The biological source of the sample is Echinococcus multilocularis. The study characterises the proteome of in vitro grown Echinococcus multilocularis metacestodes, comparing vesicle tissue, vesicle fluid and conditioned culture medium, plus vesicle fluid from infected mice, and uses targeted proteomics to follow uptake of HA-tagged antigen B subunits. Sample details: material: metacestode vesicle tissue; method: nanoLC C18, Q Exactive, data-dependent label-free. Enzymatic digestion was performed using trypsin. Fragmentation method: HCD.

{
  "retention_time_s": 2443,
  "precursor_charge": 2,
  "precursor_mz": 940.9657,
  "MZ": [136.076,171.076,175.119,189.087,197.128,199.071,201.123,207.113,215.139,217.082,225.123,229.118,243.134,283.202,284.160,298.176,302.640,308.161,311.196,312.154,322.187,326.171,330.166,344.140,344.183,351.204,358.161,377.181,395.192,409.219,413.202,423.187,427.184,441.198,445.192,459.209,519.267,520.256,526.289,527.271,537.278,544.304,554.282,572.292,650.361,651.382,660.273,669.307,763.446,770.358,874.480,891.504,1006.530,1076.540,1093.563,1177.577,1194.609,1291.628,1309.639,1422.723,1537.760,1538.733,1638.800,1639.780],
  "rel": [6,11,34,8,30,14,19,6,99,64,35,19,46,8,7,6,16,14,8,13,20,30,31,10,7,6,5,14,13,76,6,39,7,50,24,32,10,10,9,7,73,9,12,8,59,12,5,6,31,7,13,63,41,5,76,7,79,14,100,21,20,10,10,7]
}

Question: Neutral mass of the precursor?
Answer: In daltons, 1879.917, from (m/z − 1.00728) × 2.

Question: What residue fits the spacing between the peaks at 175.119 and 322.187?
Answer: The match is phenylalanine (F): gap 147.068, residue mass 147.068.

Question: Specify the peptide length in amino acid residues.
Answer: 16 residues in total.

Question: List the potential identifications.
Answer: ELTDLDTSDQLLQSFR
Match probability: 99%

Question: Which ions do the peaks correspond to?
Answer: y1 +R (175.119); y2 +F (322.187); y3 +S (409.219); y4 +Q (537.278); y5 +L (650.361); y6 +L (763.446); y7 +Q (891.504); y8 +D (1006.530); y9 +S (1093.563); y10 +T (1194.609); y11 +D (1309.639); y12 +L (1422.723); y13 +D (1537.760); y14 +T (1638.800); b2 +EL (243.134); b3 +T (344.183); b4 +D (459.209); b5 +L (572.292); y4-18 (519.267); y4-17 (520.256); y7-17 (874.480); y9-17 (1076.540); y10-17 (1177.577); y11-18 (1291.628); b2-18 (225.123); b3-18 (326.171); b4-18 (441.198); b5-18 (554.282); b6-18 (669.307); b7-18 (770.358); a2 (215.139); internal TS-18 (171.076); internal TS (189.087); internal TD-18 (199.071); internal DL-28 (201.123); internal TD (217.082); internal DL (229.118); internal LTD-18 (312.154); internal LTD (330.166); internal TDLD (445.192)

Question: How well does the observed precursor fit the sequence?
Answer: The expected m/z is 940.9654, making the error +0.3 ppm.

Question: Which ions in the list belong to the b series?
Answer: b2, b3, b4 and b5.

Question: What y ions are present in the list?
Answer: y1, y2, y3, y4, y5, y6, y7, y8, y9, y10, y11, y12, y13 and y14.

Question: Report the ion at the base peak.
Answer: That peak, m/z 1309.639, is y11: the last 11 residues (DTSDQLLQSFR), charge 1+.